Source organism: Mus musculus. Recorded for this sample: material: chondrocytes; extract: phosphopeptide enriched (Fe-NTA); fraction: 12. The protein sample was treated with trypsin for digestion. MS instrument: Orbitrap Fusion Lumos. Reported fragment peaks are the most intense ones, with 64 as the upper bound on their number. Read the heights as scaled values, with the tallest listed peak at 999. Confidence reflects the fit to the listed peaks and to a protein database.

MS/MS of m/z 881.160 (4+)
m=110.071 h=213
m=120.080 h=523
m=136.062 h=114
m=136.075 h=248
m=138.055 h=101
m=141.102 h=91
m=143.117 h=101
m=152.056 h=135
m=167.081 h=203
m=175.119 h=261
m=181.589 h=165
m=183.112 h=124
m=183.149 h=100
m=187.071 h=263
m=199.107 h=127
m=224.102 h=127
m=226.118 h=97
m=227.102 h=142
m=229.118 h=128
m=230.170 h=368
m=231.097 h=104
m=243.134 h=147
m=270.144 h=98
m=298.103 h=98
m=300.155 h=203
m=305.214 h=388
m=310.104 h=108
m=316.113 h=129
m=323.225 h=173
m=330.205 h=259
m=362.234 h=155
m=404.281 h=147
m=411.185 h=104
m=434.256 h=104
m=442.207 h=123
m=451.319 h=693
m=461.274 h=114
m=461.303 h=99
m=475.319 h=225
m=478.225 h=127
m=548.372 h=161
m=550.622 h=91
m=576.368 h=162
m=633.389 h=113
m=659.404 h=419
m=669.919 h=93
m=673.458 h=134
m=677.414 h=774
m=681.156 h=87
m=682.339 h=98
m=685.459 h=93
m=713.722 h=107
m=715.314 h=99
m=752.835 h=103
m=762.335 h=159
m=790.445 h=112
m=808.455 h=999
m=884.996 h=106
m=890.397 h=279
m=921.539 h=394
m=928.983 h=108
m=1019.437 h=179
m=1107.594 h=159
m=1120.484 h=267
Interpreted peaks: 808.46 = b5, 677.41 = b4, 659.40 = b4-H2O, 921.54 = b6, 305.21 = intact tag, 890.40 = y9-H3PO4, 1120.48 = y11-H3PO4, 175.12 = y1, 475.32 = b2, 300.16 = int. IEG, 1019.44 = y10-H3PO4, 576.37 = b3, 548.37 = a3, 1107.59 = b8, 762.34 = y7-H3PO4, 362.23 = b1, 316.11 = int. EGE, 478.23 = y4, 790.45 = b5-H2O, 298.10 = int. EGE-H2O
Leading candidate: [TMTpro]-GITTMIEGELGEVEAEGPSVTEGASS[Phospho]QSSER
Est. probability: 45%
Alternatives: [TMTpro]-GITTMIEGELGEVEAEGPSVTEGAS[Phospho]SQSSER (45%)